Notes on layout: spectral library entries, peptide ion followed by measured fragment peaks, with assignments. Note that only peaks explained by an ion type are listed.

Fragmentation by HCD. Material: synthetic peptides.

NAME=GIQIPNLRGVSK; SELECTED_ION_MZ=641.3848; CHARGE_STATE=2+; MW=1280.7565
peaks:
peak_mz:101.071, ab:3, label:Q immonium; peak_mz:129.102, ab:4, label:y1-18; peak_mz:130.087, ab:1, label:y1-17;
peak_mz:143.118, ab:14, label:a2; peak_mz:147.113, ab:2, label:y1; peak_mz:171.113, ab:16, label:b2;
peak_mz:214.155, ab:8, label:internal-IQ-28; peak_mz:234.145, ab:4, label:y2; peak_mz:242.150, ab:6, label:internal-IQ;
peak_mz:271.177, ab:3, label:a3; peak_mz:299.171, ab:61, label:b3; peak_mz:355.236, ab:1, label:internal-IQI;
peak_mz:384.260, ab:2, label:a4; peak_mz:412.255, ab:3, label:b4; peak_mz:435.761, ab:10, label:y8^2;
peak_mz:481.289, ab:1, label:internal-PNLR; peak_mz:492.304, ab:4, label:y9^2; peak_mz:546.335, ab:1, label:y5;
peak_mz:547.328, ab:3, label:y10-18^2; peak_mz:547.820, ab:6, label:y10-17^2; peak_mz:556.334, ab:5, label:y10^2;
peak_mz:612.874, ab:2, label:y11^2; peak_mz:632.381, ab:1, label:precursor-18^2; peak_mz:632.887, ab:2, label:precursor-18^2+i;
peak_mz:637.378, ab:1, label:internal-PNLRGV; peak_mz:773.463, ab:2, label:y7; peak_mz:852.504, ab:3, label:y8-18;
peak_mz:853.492, ab:5, label:y8-17; peak_mz:870.515, ab:100, label:y8; peak_mz:965.593, ab:1, label:y9-18;
peak_mz:983.599, ab:14, label:y9; peak_mz:1020.631, ab:1, label:a10; peak_mz:1048.620, ab:2, label:b10;
peak_mz:1094.633, ab:2, label:y10-17; peak_mz:1111.659, ab:5, label:y10; peak_mz:1135.649, ab:1, label:b11
$$$$
Estimated confidence: very high, 99%

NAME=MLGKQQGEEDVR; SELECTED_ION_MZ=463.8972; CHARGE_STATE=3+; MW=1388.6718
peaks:
peak_mz:101.071, ab:3, label:Q immonium; peak_mz:102.055, ab:2, label:E immonium; peak_mz:104.053, ab:10, label:M immonium;
peak_mz:158.092, ab:4, label:y1-17; peak_mz:175.119, ab:23, label:y1; peak_mz:186.124, ab:23, label:internal-GK;
peak_mz:187.071, ab:3, label:internal-GE; peak_mz:195.113, ab:3, label:y3^2; peak_mz:217.137, ab:46, label:a2;
peak_mz:245.131, ab:3, label:b2; peak_mz:257.125, ab:3, label:internal-QQ; peak_mz:257.161, ab:6, label:y2-17;
peak_mz:274.187, ab:100, label:y2; peak_mz:299.207, ab:2, label:internal-LGK; peak_mz:314.182, ab:7, label:internal-GKQ;
peak_mz:389.211, ab:6, label:y3; peak_mz:427.265, ab:5, label:internal-LGKQ; peak_mz:471.717, ab:5, label:y8-18^2;
peak_mz:518.256, ab:9, label:y4; peak_mz:544.766, ab:2, label:y9^2; peak_mz:564.768, ab:2, label:y10-17^2;
peak_mz:573.281, ab:5, label:y10^2; peak_mz:647.303, ab:5, label:y5; peak_mz:686.311, ab:2, label:y6-18;
peak_mz:704.319, ab:30, label:y6; peak_mz:814.364, ab:6, label:y7-18; peak_mz:815.354, ab:14, label:y7-17;
peak_mz:832.379, ab:20, label:y7; peak_mz:943.407, ab:16, label:y8-17; peak_mz:960.437, ab:20, label:y8
$$$$
Estimated confidence: very high, 99%

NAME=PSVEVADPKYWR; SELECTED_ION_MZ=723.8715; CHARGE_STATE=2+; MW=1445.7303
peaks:
peak_mz:136.075, ab:3, label:Y immonium; peak_mz:157.096, ab:4, label:a2; peak_mz:167.082, ab:6, label:b2-18;
peak_mz:175.119, ab:6, label:y1; peak_mz:185.092, ab:13, label:b2; peak_mz:229.118, ab:4, label:internal-VE;
peak_mz:266.149, ab:14, label:b3-18; peak_mz:284.160, ab:12, label:b3; peak_mz:316.151, ab:3, label:internal-SVE;
peak_mz:328.187, ab:2, label:internal-VEV; peak_mz:361.198, ab:4, label:y2; peak_mz:385.205, ab:4, label:a4;
peak_mz:395.190, ab:3, label:b4-18; peak_mz:413.202, ab:37, label:b4; peak_mz:494.258, ab:4, label:b5-18;
peak_mz:512.271, ab:18, label:b5; peak_mz:517.774, ab:4, label:y8^2; peak_mz:524.261, ab:5, label:y3;
peak_mz:565.298, ab:2, label:b6-18; peak_mz:582.300, ab:5, label:y9^2; peak_mz:583.309, ab:7, label:b6;
peak_mz:631.829, ab:24, label:y10^2; peak_mz:666.347, ab:3, label:y11-18^2; peak_mz:675.345, ab:24, label:y11^2;
peak_mz:680.331, ab:5, label:b7-18; peak_mz:698.334, ab:37, label:b7; peak_mz:714.864, ab:18, label:precursor-18^2;
peak_mz:715.365, ab:20, label:precursor-17^2; peak_mz:749.409, ab:100, label:y5; peak_mz:864.439, ab:21, label:y6;
peak_mz:935.471, ab:45, label:y7; peak_mz:1034.539, ab:24, label:y8; peak_mz:1163.584, ab:23, label:y9;
peak_mz:1262.648, ab:8, label:y10; peak_mz:1349.675, ab:7, label:y11
$$$$
Estimated confidence: very high, 99%

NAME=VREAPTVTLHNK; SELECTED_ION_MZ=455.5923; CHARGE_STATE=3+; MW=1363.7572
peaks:
peak_mz:110.072, ab:8, label:H immonium; peak_mz:129.102, ab:4, label:y1-18; peak_mz:147.113, ab:3, label:y1;
peak_mz:228.632, ab:4, label:b4^2; peak_mz:251.150, ab:4, label:internal-LH; peak_mz:252.109, ab:7, label:internal-HN;
peak_mz:256.153, ab:5, label:y4^2; peak_mz:261.156, ab:20, label:y2; peak_mz:277.158, ab:20, label:b5^2;
peak_mz:297.672, ab:3, label:y5-18^2; peak_mz:306.677, ab:32, label:y5^2; peak_mz:318.677, ab:12, label:b6-18^2;
peak_mz:327.682, ab:13, label:b6^2; peak_mz:352.198, ab:11, label:internal-TLH; peak_mz:356.211, ab:12, label:y6^2;
peak_mz:368.211, ab:10, label:b7-18^2; peak_mz:377.217, ab:4, label:b7^2; peak_mz:380.204, ab:4, label:y3-18;
peak_mz:381.186, ab:5, label:y3-17; peak_mz:385.222, ab:4, label:b3; peak_mz:398.215, ab:43, label:y3;
peak_mz:418.735, ab:9, label:b8-18^2; peak_mz:427.740, ab:10, label:b8^2; peak_mz:438.247, ab:2, label:b4-18;
peak_mz:449.590, ab:63, label:precursor-18^3; peak_mz:451.268, ab:2, label:internal-VTLH; peak_mz:466.240, ab:6, label:internal-TLHN;
peak_mz:511.299, ab:32, label:y4; peak_mz:552.813, ab:4, label:b10^2; peak_mz:594.336, ab:5, label:y5-18;
peak_mz:595.324, ab:7, label:y5-17; peak_mz:609.834, ab:6, label:b11^2; peak_mz:612.347, ab:100, label:y5;
peak_mz:626.363, ab:6, label:a6; peak_mz:636.347, ab:38, label:b6-18; peak_mz:654.357, ab:78, label:b6;
peak_mz:693.407, ab:2, label:y6-18; peak_mz:694.394, ab:2, label:y6-17; peak_mz:711.416, ab:24, label:y6;
peak_mz:725.431, ab:6, label:a7; peak_mz:753.426, ab:18, label:b7; peak_mz:812.463, ab:7, label:y7;
peak_mz:836.463, ab:5, label:b8-18; peak_mz:854.474, ab:5, label:b8; peak_mz:967.560, ab:3, label:b9
$$$$
Estimated confidence: very high, 98%

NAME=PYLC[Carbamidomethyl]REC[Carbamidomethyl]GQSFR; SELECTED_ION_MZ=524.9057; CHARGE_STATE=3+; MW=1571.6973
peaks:
peak_mz:120.080, ab:2, label:F immonium; peak_mz:136.076, ab:7, label:Y immonium; peak_mz:175.119, ab:4, label:y1;
peak_mz:233.128, ab:28, label:a2; peak_mz:261.123, ab:15, label:b2; peak_mz:374.206, ab:3, label:b3;
peak_mz:409.216, ab:2, label:y3; peak_mz:410.197, ab:1, label:b6^2; peak_mz:518.906, ab:4, label:precursor-18^3;
peak_mz:519.238, ab:4, label:precursor-17^3; peak_mz:520.238, ab:5, label:y8^2; peak_mz:537.270, ab:5, label:y4;
peak_mz:594.297, ab:4, label:y5; peak_mz:600.255, ab:24, label:y9^2; peak_mz:648.278, ab:2, label:y10-17^2;
peak_mz:656.797, ab:100, label:y10^2; peak_mz:729.319, ab:1, label:y11-18^2; peak_mz:729.819, ab:2, label:y11-17^2;
peak_mz:738.329, ab:79, label:y11^2; peak_mz:754.324, ab:2, label:y6; peak_mz:883.373, ab:2, label:y7
$$$$
Estimated confidence: very high, 99%

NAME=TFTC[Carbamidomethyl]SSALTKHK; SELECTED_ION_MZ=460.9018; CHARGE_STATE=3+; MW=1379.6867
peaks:
peak_mz:110.071, ab:6, label:H immonium; peak_mz:120.081, ab:9, label:F immonium; peak_mz:129.102, ab:22, label:y1-18;
peak_mz:130.086, ab:4, label:y1-17; peak_mz:147.113, ab:9, label:y1; peak_mz:221.128, ab:83, label:a2;
peak_mz:249.123, ab:23, label:b2; peak_mz:262.086, ab:9, label:internal-TC[Carbamidomethyl]; peak_mz:284.172, ab:8, label:y2;
peak_mz:436.252, ab:5, label:y8^2; peak_mz:454.900, ab:27, label:precursor-18^3; peak_mz:507.265, ab:6, label:y9-18^2;
peak_mz:513.317, ab:10, label:y4; peak_mz:516.269, ab:18, label:y9^2; peak_mz:557.786, ab:21, label:y10-18^2;
peak_mz:566.792, ab:100, label:y10^2; peak_mz:626.405, ab:7, label:y5; peak_mz:631.317, ab:6, label:y11-18^2;
peak_mz:640.325, ab:14, label:y11^2; peak_mz:697.439, ab:4, label:y6; peak_mz:784.462, ab:5, label:y7;
peak_mz:871.499, ab:17, label:y8
$$$$
Estimated confidence: very high, 99%